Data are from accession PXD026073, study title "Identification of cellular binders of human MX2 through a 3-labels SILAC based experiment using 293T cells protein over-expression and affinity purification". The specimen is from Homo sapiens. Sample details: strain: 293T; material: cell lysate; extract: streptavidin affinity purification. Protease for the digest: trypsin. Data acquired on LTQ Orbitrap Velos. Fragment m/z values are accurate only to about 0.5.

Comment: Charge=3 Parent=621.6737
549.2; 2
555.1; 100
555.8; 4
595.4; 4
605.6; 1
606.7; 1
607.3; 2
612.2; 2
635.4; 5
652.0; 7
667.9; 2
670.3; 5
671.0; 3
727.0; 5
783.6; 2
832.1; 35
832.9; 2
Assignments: 727.0 [y11^2], 783.6 [y12^2], 832.1 [y13^2], 555.1 [y13^3], 635.4 [b6-H2O]
Best candidate: SLPLLENQIK[Carbamidomethyl]ETHQR [15%]; SLPLLENQIKETH[Carbamidomethyl]QR [10%]; SLPLLENQIKE[Carbamidomethyl]THQR [5%]
Neutral mass: 1861.999 Da